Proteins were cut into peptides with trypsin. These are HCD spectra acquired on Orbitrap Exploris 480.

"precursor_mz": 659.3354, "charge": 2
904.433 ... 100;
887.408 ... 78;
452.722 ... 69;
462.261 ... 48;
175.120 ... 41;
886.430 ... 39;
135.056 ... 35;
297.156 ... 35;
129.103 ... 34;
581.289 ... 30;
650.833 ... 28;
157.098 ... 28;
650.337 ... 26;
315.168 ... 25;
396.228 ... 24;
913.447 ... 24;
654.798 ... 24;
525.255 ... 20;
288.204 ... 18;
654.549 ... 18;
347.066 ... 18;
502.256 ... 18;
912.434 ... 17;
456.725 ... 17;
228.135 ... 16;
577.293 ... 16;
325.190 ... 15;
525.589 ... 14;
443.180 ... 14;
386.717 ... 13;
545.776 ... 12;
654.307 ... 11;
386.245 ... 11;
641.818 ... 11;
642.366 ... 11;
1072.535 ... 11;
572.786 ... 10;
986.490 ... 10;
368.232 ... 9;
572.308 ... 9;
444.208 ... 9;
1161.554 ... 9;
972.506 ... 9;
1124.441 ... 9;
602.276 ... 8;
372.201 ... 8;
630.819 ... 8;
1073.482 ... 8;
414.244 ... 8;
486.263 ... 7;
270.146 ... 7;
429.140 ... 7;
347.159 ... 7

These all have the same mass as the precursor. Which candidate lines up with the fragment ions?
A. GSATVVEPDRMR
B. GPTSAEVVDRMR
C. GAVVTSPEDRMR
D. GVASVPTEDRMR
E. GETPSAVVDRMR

D, namely GVASVPTEDRMR. Matched ions (b and y): 4 for A, 4 for B, 6 for C, 12 for D and 4 for E.

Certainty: firm, 99%
Peak annotations: 129.103 a2, 157.098 b2, 175.120 y1, 228.135 b3, 297.156 b4-H2O, 315.168 b4, 386.245 a5, 396.228 b5-H2O, 414.244 b5, 443.180 internal PTED, 444.208 y7-NH3²⁺, 452.722 y7²⁺, 462.261 y3, 502.256 y8²⁺, 545.776 y9²⁺, 572.786 y10-NH3²⁺, 577.293 y4, 581.289 y10²⁺, 630.819 y11²⁺, 650.337 precursor-H2O²⁺, 650.833 precursor-H2O²⁺ isotope, 886.430 y7-H2O, 887.408 y7-NH3, 904.433 y7, 986.490 y8-NH3, 1072.535 y9-H2O